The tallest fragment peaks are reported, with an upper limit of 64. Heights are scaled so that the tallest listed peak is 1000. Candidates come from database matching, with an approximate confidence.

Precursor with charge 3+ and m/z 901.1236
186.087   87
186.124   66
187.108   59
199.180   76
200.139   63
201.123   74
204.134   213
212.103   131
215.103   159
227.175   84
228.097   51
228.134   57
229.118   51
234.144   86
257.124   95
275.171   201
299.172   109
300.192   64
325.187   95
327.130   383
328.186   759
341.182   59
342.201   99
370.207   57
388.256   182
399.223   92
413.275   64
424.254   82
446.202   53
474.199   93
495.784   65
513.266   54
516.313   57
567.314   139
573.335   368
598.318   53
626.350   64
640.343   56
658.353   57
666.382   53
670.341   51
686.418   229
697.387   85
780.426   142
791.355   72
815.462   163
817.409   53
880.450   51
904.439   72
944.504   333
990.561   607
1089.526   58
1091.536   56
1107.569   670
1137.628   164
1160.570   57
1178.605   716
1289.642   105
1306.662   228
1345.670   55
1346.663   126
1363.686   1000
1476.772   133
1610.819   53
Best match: TGSLEFSIAGQPNDFFPINVSFVSK
Confidence in the match: strong
Monoisotopic mass: 2700.3435 Da
Precursor error: +2.0 ppm
Intensity explained: 31%
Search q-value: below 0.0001
From protein: Coatomer subunit delta (arcn1b, A0A8C4DWD4)
Residues: 473-497
Protein's organism: Dicentrarchus labrax
Order not shown by the fragments: T1-E5, F6-Q11, P12-F15, P17-I18, S21-V23, S24-K25
Annotation:
b3-H2O 228.097
y2 234.144
int(AGQ) 257.124
int(PIN) 325.187
int(PND) 327.130
b4-H2O 341.182
int(IAGQ) 370.207
int(PINV) 424.254
int(PNDF) 474.199
y9²⁺ 495.784
y5 567.314
int(PINVSF) 658.353
y6 666.382
y7 780.426
b8-H2O 817.409
y9 990.561
b11 1091.536
y20²⁺ 1107.569
y10 1137.628
y14 1610.819

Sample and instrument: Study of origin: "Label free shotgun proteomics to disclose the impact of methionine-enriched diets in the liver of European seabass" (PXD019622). Organism of origin: Dicentrarchus labrax. Sample conditions: material: liver; time: 85 days of feeding. Protein digestion was performed with trypsin. MS instrument: Q Exactive.